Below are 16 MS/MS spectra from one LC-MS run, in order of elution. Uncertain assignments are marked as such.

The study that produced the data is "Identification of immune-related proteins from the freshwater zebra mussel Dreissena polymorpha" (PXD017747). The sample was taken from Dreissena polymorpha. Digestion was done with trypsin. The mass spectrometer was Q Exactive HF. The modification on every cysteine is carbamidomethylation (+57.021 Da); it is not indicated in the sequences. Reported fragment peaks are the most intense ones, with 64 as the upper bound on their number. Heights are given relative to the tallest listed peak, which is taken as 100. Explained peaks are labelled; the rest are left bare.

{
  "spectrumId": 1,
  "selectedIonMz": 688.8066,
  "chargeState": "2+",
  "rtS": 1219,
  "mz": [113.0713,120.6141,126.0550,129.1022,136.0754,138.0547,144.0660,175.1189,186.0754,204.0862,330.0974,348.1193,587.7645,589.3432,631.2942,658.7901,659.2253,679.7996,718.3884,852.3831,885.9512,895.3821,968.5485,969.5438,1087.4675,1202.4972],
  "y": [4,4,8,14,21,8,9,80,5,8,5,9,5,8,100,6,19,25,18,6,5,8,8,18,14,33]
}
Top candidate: no peptide assigned

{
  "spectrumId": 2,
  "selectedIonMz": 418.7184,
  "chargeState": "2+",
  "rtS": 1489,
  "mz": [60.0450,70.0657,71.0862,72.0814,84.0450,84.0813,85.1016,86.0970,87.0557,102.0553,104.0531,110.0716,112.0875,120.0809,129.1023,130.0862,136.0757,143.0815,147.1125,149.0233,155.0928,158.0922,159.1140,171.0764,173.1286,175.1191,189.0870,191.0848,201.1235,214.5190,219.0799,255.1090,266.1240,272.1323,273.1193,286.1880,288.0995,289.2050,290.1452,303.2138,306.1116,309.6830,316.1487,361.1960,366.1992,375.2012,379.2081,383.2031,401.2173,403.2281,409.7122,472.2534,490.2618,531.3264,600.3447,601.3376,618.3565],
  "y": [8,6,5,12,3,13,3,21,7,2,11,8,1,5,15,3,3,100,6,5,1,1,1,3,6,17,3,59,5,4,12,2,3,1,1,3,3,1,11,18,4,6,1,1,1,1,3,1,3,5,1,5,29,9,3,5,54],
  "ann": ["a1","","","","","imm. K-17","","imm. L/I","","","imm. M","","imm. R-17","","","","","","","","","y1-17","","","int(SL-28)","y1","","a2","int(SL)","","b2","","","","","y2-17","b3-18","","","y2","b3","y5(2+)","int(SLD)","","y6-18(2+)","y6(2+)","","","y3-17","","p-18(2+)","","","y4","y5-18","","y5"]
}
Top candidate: SMSLDKR
Confidence: 0.75
Could also be: anything else [0.25]

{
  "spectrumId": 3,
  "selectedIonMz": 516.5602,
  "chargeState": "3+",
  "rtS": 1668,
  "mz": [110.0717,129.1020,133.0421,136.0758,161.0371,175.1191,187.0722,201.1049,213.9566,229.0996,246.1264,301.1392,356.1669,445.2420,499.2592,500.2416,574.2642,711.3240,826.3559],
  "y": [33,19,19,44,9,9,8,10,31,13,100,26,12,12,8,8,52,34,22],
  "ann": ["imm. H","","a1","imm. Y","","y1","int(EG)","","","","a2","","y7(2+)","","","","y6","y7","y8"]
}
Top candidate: CIEGYVDHGGNNGR
Confidence: 0.90

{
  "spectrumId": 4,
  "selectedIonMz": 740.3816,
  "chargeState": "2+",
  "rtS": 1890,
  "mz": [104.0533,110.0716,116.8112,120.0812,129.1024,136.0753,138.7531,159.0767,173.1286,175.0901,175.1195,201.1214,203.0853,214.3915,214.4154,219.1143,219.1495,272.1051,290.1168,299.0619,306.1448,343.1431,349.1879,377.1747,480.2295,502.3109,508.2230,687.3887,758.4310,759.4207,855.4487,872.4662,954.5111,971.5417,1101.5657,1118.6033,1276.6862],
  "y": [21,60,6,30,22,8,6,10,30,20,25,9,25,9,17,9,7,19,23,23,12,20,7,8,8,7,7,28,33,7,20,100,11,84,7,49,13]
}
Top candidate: unassigned

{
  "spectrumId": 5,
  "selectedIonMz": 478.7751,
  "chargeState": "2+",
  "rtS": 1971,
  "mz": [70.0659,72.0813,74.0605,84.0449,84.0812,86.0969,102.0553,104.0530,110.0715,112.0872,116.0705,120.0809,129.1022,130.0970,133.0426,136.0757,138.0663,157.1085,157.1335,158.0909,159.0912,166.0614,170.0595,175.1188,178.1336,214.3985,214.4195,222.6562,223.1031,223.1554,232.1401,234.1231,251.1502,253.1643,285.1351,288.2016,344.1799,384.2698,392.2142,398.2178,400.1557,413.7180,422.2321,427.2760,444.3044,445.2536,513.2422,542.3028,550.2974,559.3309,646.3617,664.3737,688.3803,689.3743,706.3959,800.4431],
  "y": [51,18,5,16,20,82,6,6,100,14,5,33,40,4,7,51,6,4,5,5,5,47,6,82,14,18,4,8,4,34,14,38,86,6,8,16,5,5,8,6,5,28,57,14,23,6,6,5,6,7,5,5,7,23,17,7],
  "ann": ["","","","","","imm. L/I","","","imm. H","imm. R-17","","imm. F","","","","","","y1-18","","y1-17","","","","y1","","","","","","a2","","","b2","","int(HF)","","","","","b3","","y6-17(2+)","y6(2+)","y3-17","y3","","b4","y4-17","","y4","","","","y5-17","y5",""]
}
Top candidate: LHFDIRR
Confidence: 0.75
Could also be: anything else [0.25]

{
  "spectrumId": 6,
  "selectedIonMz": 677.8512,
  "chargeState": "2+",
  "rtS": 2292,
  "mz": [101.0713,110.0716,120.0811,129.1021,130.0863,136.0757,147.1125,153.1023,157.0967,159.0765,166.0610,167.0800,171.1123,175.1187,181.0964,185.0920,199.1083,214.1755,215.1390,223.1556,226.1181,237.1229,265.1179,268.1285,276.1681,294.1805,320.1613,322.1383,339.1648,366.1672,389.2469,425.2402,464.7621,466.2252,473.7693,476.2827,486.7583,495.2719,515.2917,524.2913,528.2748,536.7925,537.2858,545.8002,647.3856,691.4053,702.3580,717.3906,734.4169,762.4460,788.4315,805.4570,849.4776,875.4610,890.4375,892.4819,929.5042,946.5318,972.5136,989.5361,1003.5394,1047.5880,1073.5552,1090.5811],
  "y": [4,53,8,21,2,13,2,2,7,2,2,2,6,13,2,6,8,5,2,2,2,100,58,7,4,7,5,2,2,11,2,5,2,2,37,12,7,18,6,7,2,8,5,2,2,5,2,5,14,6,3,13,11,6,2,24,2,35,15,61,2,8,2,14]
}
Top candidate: no peptide assigned

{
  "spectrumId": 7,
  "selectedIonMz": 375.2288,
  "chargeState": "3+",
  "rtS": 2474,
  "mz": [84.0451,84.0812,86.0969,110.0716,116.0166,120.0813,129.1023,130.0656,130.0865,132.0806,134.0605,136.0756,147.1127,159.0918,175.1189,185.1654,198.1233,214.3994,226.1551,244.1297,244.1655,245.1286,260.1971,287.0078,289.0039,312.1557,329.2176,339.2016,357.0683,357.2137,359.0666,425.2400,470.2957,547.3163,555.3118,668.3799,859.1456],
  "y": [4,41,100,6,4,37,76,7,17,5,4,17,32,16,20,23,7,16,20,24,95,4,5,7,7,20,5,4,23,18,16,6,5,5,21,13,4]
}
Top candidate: not identified

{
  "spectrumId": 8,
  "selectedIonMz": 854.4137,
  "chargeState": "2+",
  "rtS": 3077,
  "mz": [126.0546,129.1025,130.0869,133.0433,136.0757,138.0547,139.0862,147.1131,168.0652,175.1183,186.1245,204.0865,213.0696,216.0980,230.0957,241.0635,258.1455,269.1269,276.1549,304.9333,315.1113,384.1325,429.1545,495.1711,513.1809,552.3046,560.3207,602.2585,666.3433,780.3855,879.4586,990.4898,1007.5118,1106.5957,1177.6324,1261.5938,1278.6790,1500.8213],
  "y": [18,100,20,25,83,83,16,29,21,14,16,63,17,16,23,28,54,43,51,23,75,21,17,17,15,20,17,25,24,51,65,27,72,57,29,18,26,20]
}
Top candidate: none found

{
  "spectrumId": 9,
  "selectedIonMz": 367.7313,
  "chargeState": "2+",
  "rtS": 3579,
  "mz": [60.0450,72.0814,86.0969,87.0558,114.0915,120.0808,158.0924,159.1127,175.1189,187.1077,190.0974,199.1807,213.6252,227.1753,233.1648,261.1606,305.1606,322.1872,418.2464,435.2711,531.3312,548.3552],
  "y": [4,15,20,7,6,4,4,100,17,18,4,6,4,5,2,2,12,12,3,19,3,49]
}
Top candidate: none found

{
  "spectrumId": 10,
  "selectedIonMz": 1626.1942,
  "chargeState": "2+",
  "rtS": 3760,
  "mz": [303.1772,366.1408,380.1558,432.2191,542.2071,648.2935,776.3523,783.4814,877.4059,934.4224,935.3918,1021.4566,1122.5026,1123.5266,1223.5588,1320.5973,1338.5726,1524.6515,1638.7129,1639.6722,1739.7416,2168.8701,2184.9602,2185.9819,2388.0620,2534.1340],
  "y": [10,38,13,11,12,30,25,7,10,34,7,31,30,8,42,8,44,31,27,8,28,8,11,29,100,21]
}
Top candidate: no peptide assigned

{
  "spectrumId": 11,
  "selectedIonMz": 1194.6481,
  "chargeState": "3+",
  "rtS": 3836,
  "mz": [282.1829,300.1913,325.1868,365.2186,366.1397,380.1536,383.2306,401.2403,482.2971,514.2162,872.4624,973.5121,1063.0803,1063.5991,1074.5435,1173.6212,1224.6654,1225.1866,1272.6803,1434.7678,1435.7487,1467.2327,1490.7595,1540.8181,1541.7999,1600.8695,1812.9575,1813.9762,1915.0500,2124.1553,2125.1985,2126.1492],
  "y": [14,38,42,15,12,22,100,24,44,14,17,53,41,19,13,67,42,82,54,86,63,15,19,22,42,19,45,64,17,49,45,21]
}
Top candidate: no peptide assigned

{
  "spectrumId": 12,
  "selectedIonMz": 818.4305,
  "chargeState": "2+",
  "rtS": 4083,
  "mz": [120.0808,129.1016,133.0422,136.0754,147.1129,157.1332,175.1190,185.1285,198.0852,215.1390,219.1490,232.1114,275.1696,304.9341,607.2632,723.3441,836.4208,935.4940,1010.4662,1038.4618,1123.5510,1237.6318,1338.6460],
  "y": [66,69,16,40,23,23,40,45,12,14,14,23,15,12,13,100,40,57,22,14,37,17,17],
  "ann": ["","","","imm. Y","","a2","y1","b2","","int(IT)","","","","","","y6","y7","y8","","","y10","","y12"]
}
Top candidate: AIITNGMVIPNYSSR
Confidence: 0.99

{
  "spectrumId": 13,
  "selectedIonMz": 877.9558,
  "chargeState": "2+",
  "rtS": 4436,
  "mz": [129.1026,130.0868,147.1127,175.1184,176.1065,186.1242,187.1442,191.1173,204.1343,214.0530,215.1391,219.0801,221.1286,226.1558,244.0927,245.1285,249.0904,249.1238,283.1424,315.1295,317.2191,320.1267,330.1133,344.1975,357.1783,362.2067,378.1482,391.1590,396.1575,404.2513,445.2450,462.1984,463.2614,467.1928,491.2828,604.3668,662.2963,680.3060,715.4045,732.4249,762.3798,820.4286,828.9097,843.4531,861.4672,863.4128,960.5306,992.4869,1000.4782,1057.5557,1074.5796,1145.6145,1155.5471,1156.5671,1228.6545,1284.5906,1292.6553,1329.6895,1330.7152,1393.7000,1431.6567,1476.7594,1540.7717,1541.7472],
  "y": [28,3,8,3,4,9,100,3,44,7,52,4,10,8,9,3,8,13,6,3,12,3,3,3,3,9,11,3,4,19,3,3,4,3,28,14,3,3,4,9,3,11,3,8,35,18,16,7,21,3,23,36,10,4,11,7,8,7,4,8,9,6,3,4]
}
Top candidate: unidentified

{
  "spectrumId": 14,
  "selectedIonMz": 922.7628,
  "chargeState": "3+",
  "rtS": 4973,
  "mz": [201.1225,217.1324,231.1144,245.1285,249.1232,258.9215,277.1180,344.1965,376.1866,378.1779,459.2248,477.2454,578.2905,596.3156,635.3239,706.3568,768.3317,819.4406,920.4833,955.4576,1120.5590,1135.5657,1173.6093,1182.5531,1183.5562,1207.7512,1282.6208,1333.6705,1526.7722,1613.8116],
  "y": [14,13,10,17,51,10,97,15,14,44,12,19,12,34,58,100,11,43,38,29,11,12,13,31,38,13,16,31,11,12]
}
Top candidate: unidentified

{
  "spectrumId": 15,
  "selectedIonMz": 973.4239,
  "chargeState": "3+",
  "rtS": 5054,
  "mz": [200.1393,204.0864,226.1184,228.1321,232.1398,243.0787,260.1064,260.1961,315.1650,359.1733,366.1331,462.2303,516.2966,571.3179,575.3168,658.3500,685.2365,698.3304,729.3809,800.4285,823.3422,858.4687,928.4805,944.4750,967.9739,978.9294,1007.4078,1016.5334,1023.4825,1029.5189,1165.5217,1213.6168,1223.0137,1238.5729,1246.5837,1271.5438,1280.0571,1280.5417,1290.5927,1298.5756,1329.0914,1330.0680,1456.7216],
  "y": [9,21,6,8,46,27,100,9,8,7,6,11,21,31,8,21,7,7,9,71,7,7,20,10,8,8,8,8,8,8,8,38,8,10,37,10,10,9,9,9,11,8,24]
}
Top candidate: no peptide assigned

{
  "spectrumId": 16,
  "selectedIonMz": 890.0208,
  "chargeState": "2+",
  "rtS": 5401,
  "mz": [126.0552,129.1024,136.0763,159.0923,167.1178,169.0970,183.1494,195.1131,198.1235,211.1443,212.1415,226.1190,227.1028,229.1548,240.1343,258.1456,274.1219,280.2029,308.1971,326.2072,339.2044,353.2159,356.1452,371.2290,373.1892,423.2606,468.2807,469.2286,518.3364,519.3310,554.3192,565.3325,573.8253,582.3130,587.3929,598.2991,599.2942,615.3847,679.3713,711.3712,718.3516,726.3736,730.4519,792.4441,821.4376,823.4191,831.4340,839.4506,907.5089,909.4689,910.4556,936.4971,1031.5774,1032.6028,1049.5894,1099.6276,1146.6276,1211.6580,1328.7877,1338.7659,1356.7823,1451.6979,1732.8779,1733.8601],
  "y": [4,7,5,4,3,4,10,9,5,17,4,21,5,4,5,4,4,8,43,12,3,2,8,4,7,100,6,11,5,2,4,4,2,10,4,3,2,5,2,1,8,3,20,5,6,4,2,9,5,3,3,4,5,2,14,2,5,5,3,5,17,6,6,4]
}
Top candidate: not identified